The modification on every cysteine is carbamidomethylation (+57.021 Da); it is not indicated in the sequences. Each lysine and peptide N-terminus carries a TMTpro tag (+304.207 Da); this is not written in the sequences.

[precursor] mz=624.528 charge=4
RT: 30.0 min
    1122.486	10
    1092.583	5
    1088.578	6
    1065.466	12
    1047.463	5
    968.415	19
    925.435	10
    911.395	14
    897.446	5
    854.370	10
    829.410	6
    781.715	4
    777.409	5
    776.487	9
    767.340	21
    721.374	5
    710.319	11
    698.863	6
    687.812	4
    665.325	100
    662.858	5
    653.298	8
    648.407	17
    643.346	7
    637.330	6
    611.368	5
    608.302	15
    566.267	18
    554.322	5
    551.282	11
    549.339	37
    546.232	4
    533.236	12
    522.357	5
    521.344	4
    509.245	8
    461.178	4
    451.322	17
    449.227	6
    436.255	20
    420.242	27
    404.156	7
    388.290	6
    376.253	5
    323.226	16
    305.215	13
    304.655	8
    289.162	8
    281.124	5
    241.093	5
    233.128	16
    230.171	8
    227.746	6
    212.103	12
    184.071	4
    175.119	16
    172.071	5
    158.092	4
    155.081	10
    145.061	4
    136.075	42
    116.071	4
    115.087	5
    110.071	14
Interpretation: N(deam)MGGPYGGGNYGPGGSGGSGGYGGR (0.99)
Mods: deamidation on N1
Chemical formula: C98[13C]7H152N30[15N]2O37S
Calculated monoisotopic mass: 2494.0892 Da
Cleavages seen: 17 of 24
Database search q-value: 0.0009
Species: Homo sapiens
Order not shown by the fragments: P5-Y6, G7-Y11, G21-Y22
Assignments:
b(4)	665.33
immonium Y	136.08
b(1)	420.24
y(9)	767.34
y(12)	968.42
y(6)	566.27
y(1)	175.12
b(3)	608.30
y(11)	911.40
tag ion	305.22
y(13)	1065.47
y(13)++	533.24
int(GGP)	212.10
b(2)	551.28
y(8)	710.32
y(10)	854.37
int(GP)	155.08
b(6)	925.44
y(14)	1122.49
y(5)	509.25
y(3)	289.16
y(7)	653.30
a(4)	637.33
a(6)	897.45
int(GN)	172.07
y(13)-H2O	1047.46
int(PYGGGN)	546.23
y(1)-NH3	158.09
int(GS)	145.06

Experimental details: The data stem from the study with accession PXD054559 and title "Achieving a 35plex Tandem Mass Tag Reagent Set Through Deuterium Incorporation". The sample analysed here came from Homo sapiens. The sample: material: cells. Proteins were digested with trypsin. Fragmentation type: HCD.